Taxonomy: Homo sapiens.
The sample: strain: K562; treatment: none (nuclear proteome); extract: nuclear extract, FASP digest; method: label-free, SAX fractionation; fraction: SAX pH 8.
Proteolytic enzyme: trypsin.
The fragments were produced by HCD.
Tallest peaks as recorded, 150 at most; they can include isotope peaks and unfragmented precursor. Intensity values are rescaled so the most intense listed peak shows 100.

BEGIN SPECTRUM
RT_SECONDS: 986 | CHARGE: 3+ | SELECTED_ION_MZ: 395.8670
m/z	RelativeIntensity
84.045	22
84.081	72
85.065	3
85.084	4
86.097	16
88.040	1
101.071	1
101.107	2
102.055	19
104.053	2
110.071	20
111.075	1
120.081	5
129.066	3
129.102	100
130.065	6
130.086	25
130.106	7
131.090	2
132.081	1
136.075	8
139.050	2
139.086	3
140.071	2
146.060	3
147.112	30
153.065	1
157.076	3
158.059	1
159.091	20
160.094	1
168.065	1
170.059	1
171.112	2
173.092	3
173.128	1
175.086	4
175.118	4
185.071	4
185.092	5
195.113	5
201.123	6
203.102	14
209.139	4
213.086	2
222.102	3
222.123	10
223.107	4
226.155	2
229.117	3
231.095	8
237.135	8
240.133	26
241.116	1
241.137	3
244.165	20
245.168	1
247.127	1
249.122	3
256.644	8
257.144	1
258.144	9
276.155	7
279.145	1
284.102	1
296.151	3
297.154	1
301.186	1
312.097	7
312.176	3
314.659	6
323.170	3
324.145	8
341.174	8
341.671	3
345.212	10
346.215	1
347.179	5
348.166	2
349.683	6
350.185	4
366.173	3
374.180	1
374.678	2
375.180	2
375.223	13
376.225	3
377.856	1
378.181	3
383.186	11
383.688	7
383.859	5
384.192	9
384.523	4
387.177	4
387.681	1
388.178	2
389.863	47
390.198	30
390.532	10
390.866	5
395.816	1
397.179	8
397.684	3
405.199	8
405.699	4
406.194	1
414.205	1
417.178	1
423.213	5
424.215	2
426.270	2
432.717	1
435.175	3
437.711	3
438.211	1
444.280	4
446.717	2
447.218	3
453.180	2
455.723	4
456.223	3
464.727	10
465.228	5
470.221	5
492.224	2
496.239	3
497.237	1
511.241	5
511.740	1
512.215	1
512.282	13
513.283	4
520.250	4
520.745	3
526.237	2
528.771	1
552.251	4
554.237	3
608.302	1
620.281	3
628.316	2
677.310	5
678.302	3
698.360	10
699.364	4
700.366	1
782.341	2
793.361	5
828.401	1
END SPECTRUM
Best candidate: EKTEWHVEK, 99%
Elemental formula: C53H80N14O17; Monoisotopic mass: 1184.5826 Da; Precursor error: -2.9 ppm; Protein match: Probable JmjC domain-containing histone demethylation protein 2C (JMJD1C, Q15652); Residues: 1285-1293; Order taken from the database: none
Assigned peaks: y1-H2O at 129.102, imm K-NH3 at 84.081, parent-H2O+++ at 389.863, y1 at 147.112, parent-H2O+++ isotope at 390.198, b2-H2O at 240.133, y1-NH3 at 130.086, imm E-H2O at 84.045, imm H at 110.071, imm W at 159.091, a1 at 102.055, y3 at 375.223, y4 at 512.282, parent-H2O+++ 2nd isotope at 390.532, y5 at 698.360, y7++ at 464.727, b2 at 258.144, y5-NH3++ at 341.174, y6-H2O++ at 405.199, y4++ at 256.644, y1-H2O isotope at 130.106, y2 at 276.155, y5++ at 349.683, b6-H2O at 793.361, b4-H2O at 470.221, y7++ isotope at 465.228, int WHV at 423.213, parent-H2O+++ 3rd isotope at 390.866, b8-H2O++ at 511.241, b8++ at 520.250, y5 isotope at 699.364, y6-H2O++ isotope at 405.699, b7++ at 455.723, imm K-NH3 isotope at 85.084, y5++ isotope at 350.185, y4 isotope at 513.283, b2-H2O isotope at 241.137, y3 isotope at 376.225, b7++ isotope at 456.223, int TEWH at 554.237, b7-H2O++ isotope at 447.218, int WHV isotope at 424.215, imm K at 101.107, b7-H2O++ at 446.717, y1-NH3 isotope at 131.090, imm H isotope at 111.075, y4++ isotope at 257.144, b6++ at 406.194, imm W isotope at 160.094, b2-NH3 at 241.116, b8-H2O++ isotope at 511.740, y6++ at 414.205, y5 2nd isotope at 700.366, y8++ at 528.771, int TEW at 417.178